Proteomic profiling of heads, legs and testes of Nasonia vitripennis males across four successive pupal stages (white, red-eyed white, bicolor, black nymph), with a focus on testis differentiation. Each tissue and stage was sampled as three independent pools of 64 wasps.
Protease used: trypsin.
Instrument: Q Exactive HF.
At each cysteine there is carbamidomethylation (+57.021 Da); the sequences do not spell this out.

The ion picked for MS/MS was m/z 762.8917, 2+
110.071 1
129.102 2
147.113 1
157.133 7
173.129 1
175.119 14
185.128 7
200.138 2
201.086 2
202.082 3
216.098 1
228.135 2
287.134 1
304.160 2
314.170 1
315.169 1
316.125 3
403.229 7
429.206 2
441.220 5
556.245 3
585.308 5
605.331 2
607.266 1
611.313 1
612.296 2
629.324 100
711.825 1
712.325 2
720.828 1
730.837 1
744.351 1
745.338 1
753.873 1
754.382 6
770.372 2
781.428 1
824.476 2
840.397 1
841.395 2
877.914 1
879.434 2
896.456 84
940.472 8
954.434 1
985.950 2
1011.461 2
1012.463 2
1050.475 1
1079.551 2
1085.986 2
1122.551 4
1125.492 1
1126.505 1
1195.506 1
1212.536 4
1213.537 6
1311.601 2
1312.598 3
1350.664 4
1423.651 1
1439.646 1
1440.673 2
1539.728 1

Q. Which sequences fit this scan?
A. SNNIRPVDPEVER
Assignment confidence: 99%

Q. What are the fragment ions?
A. y5 629.32, b8 896.46, y1 175.12, y8 940.47, y3 403.23, prec-17^2+ 754.38, b5 585.31, b12 1350.66, b10 1122.55, b3 316.13, b2 202.08, int NI 228.14, y5-17 612.30, y9-17 1079.55, int NI-28 200.14, y2 304.16, y10^2+ 605.33, b8-17 879.43, b4 429.21, b11^2+ 611.31, b7 781.43, y6 744.35, y2-17 287.13
Probably co-isolated: IAETDSQVQVSNGNGNIDHER [z=3] - b2 185.13, b3 314.17, y3 441.22, y4 556.25, b7 745.34, y7 840.40, y8 954.43, y9 1011.46, y11 1212.54, y12 1311.60